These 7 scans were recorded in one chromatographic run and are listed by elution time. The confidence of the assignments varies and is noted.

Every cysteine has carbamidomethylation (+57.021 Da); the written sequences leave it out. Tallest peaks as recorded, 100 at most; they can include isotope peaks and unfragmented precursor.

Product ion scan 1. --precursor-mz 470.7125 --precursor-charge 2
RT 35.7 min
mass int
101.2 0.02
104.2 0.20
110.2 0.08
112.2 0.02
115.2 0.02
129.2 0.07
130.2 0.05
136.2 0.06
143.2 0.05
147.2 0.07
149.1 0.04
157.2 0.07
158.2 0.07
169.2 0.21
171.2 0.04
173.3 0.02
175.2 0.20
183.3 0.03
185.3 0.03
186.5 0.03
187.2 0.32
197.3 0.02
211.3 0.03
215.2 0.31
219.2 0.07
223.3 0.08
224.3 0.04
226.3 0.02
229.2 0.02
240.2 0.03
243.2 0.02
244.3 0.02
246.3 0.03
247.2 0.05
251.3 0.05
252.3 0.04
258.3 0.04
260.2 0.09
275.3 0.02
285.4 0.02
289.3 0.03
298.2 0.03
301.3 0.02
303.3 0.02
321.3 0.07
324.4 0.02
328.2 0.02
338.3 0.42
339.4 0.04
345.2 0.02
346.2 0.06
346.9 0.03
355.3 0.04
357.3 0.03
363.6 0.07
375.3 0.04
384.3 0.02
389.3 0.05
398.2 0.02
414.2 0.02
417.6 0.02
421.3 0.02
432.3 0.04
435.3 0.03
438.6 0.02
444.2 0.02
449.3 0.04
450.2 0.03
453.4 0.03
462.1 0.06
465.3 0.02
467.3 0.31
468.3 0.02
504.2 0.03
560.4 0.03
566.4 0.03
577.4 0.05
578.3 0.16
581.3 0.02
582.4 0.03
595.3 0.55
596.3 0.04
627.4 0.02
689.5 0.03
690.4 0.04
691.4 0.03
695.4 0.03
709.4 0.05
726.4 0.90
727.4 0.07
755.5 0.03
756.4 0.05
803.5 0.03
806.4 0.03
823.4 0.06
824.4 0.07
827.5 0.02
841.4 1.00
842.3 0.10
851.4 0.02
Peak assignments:
104.2 → immonium M
136.2 → immonium Y
158.2 → y(1)-NH3
175.2 → y(1)
187.2 → a(2)
215.2 → b(2)
328.2 → b(3)-H2O
338.3 → y(2)
346.2 → b(3)
449.3 → y(3)-H2O
467.3 → y(3)
468.3 → y(3) iso1
577.4 → y(4)-H2O
578.3 → y(4)-NH3
595.3 → y(4)
596.3 → y(4) iso1
709.4 → y(5)-NH3
726.4 → y(5)
727.4 → y(5) iso1
823.4 → y(6)-H2O
824.4 → y(6)-NH3
841.4 → y(6)
842.3 → y(6) iso1
Sequence: VDMQEYR
Assignment confidence: 0.99
Precursor error: -1.7 ppm | Stretches of unproven order: none

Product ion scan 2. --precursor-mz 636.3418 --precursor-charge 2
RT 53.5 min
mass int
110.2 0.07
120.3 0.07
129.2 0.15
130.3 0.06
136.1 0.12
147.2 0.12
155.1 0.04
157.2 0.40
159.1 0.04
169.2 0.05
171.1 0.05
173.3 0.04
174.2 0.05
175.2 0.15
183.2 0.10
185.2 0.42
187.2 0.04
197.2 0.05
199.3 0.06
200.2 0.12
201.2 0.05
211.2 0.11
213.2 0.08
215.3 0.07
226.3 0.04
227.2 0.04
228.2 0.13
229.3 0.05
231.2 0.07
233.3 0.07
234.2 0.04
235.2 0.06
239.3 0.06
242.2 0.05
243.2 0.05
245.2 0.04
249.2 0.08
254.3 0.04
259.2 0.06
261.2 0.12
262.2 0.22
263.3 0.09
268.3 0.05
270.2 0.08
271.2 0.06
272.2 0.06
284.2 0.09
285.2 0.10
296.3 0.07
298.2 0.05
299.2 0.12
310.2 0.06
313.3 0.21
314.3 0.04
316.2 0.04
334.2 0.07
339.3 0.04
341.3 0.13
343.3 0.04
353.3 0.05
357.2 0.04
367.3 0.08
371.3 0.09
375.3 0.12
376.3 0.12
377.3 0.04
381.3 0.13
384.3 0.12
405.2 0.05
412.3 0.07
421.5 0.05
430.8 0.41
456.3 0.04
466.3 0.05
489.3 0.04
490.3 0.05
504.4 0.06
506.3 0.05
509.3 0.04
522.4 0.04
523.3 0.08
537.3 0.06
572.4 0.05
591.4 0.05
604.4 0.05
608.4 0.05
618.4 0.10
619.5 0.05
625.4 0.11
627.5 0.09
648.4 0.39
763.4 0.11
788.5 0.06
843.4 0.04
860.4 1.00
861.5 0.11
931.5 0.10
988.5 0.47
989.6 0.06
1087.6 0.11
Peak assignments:
157.2 → a(2)
175.2 → y(1)
185.2 → b(2)
284.2 → b(3)
313.3 → a(4)
341.3 → b(4)
384.3 → a(5)
405.2 → y(3)
412.3 → b(5)
430.8 → y(8)++
504.4 → y(4)
509.3 → b(6)
591.4 → y(5)
627.5 → parent-H2O++
648.4 → y(6)
763.4 → y(7)
843.4 → y(8)-NH3
860.4 → y(8)
861.5 → y(8) iso1
931.5 → y(9)
988.5 → y(10)
989.6 → y(10) iso1
1087.6 → y(11)
Sequence: ALVGAPDGSVMVR
Assignment confidence: 0.99
Precursor error: -1.0 ppm | Stretches of unproven order: A1-L2, M11-V12

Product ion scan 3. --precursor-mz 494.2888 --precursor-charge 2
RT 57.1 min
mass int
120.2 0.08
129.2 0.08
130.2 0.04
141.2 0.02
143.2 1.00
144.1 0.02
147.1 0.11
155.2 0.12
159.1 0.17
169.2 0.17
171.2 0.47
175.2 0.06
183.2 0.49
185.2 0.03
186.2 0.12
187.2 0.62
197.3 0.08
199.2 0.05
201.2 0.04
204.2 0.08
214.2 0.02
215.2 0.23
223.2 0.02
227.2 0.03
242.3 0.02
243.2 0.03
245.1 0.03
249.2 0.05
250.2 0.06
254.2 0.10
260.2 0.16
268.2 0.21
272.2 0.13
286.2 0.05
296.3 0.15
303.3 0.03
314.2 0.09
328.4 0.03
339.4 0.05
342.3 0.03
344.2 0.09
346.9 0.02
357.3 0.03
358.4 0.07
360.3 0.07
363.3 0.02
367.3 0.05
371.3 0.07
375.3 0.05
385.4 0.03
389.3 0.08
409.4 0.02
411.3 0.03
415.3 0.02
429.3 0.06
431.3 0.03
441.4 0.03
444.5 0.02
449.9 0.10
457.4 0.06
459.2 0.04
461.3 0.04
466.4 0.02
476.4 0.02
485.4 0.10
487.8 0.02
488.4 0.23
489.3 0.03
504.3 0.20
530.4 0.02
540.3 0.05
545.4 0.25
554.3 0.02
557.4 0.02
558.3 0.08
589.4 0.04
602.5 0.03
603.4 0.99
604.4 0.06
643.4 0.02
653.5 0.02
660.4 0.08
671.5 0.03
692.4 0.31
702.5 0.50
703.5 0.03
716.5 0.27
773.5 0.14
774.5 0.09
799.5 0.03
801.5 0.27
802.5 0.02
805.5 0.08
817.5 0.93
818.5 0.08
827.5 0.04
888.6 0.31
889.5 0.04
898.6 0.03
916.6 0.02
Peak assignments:
143.2 → a(2)
147.1 → y(1)
171.2 → b(2)
243.2 → y(2)-NH3
254.2 → b(3)-H2O
260.2 → y(2)
272.2 → b(3)
367.3 → b(4)-H2O
371.3 → y(3)-H2O
385.4 → b(4)
389.3 → y(3)
466.4 → b(5)-H2O
485.4 → parent-H2O++
504.3 → y(4)
603.4 → y(5)
604.4 → y(5) iso1
716.5 → y(6)
799.5 → y(7)-H2O
817.5 → y(7)
818.5 → y(7) iso1
898.6 → y(8)-H2O
916.6 → y(8)
Sequence: AVTLVDELK
Assignment confidence: 0.99
Precursor error: -1.8 ppm | Stretches of unproven order: none

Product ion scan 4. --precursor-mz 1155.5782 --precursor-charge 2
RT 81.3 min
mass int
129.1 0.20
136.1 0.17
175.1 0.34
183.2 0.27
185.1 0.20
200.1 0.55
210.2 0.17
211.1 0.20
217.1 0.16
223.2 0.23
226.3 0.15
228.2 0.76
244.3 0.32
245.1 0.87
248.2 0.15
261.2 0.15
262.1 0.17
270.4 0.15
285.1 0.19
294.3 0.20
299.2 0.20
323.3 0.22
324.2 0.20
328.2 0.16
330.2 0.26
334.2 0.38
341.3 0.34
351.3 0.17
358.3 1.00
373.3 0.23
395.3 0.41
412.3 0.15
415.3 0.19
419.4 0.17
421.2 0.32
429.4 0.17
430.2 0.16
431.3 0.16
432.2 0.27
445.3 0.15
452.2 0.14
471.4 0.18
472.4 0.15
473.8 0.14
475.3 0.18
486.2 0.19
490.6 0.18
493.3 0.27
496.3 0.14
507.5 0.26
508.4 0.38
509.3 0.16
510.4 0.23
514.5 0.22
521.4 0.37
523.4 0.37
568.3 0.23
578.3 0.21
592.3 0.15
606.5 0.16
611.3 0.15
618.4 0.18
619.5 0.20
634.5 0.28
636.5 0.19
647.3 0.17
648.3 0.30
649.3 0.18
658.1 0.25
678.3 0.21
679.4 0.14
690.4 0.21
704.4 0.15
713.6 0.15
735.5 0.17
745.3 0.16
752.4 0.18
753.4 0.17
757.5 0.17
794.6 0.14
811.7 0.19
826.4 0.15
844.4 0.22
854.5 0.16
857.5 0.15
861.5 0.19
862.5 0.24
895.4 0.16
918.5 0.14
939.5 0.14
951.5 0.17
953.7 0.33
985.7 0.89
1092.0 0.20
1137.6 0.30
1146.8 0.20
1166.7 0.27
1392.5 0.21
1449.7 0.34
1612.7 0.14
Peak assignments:
136.1 → immonium Y
175.1 → y(1)
200.1 → a(2)
210.2 → b(2)-H2O
211.1 → b(2)-NH3
228.2 → b(2)
323.3 → b(3)-H2O
341.3 → b(3)
395.3 → y(3)
421.2 → b(4)-NH3
523.4 → y(4)
568.3 → b(5)-NH3
618.4 → y(5)-H2O
619.5 → y(5)-NH3
636.5 → y(5)
735.5 → y(6)
844.4 → b(7)-NH3
861.5 → b(7)
918.5 → b(8)
951.5 → y(8)
985.7 → y(18)++
1146.8 → parent-H2O++
1166.7 → y(11)
1449.7 → y(14)
1612.7 → y(15)
Sequence: QVLPM[+15.9949]LYGPEGSASEVLQGYR
Assignment confidence: 0.99
Precursor error: +2.5 ppm | Stretches of unproven order: Q1-V2, P4-L6, P9-E10, G11-A13, S14-E15, G19-Y20

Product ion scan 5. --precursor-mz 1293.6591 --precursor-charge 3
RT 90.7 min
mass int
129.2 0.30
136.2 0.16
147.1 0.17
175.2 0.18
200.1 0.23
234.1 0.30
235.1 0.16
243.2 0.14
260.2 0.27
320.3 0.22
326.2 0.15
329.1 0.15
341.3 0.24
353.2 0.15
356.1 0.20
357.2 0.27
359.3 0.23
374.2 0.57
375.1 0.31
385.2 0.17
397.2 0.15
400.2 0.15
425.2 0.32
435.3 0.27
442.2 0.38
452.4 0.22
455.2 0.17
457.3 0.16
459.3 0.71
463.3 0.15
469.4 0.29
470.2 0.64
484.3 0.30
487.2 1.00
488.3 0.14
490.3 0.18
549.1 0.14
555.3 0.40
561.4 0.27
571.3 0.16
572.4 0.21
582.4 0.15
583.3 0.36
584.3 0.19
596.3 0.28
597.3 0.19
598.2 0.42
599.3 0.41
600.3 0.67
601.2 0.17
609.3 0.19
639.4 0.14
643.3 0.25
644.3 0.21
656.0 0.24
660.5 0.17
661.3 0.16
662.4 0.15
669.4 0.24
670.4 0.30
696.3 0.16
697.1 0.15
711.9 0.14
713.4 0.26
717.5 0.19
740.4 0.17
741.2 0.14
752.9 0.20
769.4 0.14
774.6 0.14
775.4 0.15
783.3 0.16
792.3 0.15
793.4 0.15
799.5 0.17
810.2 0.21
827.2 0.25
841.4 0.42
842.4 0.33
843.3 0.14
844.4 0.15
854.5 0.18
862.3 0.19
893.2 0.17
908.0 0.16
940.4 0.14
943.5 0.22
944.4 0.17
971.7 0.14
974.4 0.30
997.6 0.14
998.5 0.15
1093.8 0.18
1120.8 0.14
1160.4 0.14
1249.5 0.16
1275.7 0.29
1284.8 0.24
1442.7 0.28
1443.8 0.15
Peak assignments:
147.1 → y(1)
243.2 → y(2)-NH3
260.2 → y(2)
341.3 → y(3)-H2O
356.1 → b(4)-H2O
357.2 → b(4)-NH3
359.3 → y(3)
374.2 → b(4)
459.3 → a(5)
470.2 → b(5)-NH3
487.2 → b(5)
488.3 → b(5) iso1
490.3 → y(4)
561.4 → y(5)
572.4 → a(6)
583.3 → b(6)-NH3
584.3 → b(6)-NH3 iso1
600.3 → b(6)
601.2 → b(6) iso1
660.5 → y(6)
696.3 → b(7)-NH3
713.4 → b(7)
717.5 → y(7)
799.5 → a(8)
974.4 → b(9)
1275.7 → y(13)
1443.8 → y(15)
Sequence: SGDNIILNM[+15.9949]PNNVTFDSSSATLKPAGADTLTGVAMVLK
Assignment confidence: 0.75
Competing matches: SGDNIILNM[+15.9949]PNNVTFDSSSATLKPAGANTLTGVAMVLK as its M+1 isotope [0.15]
More than one peptide fits the precursor and some of the fragments.

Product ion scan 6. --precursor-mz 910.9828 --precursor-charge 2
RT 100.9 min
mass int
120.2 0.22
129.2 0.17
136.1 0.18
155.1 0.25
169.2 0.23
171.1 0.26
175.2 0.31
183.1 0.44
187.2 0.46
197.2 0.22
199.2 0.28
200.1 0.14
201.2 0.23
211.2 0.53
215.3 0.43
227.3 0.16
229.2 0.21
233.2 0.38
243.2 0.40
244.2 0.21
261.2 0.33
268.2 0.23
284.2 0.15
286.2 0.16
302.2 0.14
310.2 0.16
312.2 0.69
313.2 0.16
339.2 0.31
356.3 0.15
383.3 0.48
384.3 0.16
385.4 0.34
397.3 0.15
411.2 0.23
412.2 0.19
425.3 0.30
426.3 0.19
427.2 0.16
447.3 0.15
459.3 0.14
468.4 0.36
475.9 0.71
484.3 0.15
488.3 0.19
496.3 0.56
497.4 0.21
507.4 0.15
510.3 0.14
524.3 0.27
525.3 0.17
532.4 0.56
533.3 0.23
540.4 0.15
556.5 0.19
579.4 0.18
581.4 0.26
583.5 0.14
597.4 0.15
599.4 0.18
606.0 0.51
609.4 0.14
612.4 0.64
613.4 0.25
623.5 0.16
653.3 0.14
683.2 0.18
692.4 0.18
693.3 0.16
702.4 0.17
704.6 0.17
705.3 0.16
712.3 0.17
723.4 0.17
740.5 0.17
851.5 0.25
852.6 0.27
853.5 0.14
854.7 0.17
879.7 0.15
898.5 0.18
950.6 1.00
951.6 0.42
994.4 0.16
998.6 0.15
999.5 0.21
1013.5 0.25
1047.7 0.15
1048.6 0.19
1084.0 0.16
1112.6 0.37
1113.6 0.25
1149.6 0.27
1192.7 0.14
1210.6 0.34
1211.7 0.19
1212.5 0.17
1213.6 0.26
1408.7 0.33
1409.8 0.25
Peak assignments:
120.2 → immonium F
175.2 → y(1)
183.1 → a(2)
211.2 → b(2)
310.2 → b(3)
385.4 → y(3)
397.3 → a(4)
425.3 → b(4)
496.3 → b(5)
497.4 → b(5) iso1
532.4 → y(4)
533.3 → y(4) iso1
556.5 → y(9)++
581.4 → a(6)
609.4 → b(6)
692.4 → b(7)-H2O
851.5 → y(7)
854.7 → y(15)++
998.6 → y(8)
Sequence: LPVDALTLM[+15.9949]GFDFPLR
Assignment confidence: 0.90
Precursor error: -1.8 ppm | Stretches of unproven order: G10-D12, P14-L15

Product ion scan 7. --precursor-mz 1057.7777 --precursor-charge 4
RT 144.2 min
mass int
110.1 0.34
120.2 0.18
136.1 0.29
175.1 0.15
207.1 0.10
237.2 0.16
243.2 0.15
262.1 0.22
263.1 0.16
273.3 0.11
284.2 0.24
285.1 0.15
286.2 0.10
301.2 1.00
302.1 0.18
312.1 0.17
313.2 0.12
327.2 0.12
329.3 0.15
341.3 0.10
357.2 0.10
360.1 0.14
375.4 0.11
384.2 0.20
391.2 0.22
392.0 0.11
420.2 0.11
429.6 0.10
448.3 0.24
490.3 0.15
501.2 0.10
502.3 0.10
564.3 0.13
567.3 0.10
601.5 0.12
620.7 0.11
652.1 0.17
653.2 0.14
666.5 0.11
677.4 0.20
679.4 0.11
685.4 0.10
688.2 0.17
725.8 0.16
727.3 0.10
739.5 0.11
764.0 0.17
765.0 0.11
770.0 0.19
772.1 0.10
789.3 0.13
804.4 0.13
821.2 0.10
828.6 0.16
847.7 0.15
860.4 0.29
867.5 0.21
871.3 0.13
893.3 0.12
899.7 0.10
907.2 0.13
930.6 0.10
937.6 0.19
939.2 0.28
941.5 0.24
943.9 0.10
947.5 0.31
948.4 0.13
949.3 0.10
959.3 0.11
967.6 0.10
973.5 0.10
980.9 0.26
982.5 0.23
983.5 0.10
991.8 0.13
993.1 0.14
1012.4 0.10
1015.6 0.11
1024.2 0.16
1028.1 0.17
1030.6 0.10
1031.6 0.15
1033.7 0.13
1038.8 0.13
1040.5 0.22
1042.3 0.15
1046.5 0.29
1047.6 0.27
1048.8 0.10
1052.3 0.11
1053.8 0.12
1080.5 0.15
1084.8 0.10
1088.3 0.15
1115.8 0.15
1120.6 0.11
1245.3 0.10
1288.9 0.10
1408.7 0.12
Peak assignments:
110.1 → immonium H
120.2 → immonium F
136.1 → immonium Y
175.1 → y(1)
301.2 → b(2)
420.2 → a(3)
448.3 → b(3)
860.4 → y(8)
939.2 → b(17)++ or y(27)+++
941.5 → b(8)
947.5 → y(9)
948.4 → y(9) iso1
1028.1 → y(19)++
1046.5 → y(10)
1084.8 → y(20)++
1288.9 → y(12)
Sequence: YHM[+15.9949]GFSSDIETEGGLVHLALAFNPSHLEIVSPVVM[+15.9949]GSVR
Assignment confidence: 0.99
Precursor error: +1.1 ppm | Stretches of unproven order: Y1-H2, G4-D8, I9-A19, A21-L27, E28-I29, P32-V38

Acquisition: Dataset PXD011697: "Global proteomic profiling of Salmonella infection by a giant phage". The sample: organism: Salmonella enterica serovar Typhimurium; material: cells; medium: M9CA medium with glucose. Digestion was done with trypsin. The measurements were made on Orbitrap Fusion Lumos. Expect fragment mass errors of up to 0.5 m/z.